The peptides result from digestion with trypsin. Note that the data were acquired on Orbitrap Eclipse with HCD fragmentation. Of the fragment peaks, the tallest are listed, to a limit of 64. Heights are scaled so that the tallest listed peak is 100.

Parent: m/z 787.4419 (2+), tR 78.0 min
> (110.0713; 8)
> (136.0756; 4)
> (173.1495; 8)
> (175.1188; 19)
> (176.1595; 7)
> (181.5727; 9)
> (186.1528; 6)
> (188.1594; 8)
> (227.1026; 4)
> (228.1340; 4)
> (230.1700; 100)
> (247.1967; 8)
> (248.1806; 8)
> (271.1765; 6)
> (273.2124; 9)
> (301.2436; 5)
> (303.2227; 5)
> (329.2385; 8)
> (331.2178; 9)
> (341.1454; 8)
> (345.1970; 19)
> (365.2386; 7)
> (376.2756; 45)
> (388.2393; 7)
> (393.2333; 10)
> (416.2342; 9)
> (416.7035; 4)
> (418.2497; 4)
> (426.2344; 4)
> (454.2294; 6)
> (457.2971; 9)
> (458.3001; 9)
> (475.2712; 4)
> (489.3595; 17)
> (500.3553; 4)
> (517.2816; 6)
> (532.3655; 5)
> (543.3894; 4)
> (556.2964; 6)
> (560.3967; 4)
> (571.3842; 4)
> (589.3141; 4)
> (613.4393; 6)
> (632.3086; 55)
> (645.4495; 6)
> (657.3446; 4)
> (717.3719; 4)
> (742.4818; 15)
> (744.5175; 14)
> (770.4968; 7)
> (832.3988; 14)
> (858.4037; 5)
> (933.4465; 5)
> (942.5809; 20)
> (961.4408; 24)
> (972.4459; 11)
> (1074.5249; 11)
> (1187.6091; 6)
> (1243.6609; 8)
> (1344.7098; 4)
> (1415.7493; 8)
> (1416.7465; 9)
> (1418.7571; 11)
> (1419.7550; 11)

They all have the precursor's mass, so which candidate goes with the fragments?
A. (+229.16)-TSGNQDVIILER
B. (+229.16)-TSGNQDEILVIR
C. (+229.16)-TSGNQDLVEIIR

Answer: B, (+229.16)-TSGNQDEILVIR. The counts of b and y ions that match are 9 for A, 14 for B and 9 for C.

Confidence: 99%
Ion assignments:
m/z 175.1188: y1
m/z 500.3553: y4
m/z 613.4393: y5
m/z 742.4818: y6
m/z 1243.6609: y11
m/z 331.2178: b1
m/z 418.2497: b2
m/z 475.2712: b3
m/z 589.3141: b4
m/z 717.3719: b5
m/z 832.3988: b6
m/z 961.4408: b7
m/z 1074.5249: b8
m/z 1187.6091: b9
m/z 271.1765: y2-NH3
m/z 303.2227: a1
m/z 933.4465: a7
m/z 230.1700: cleaved tag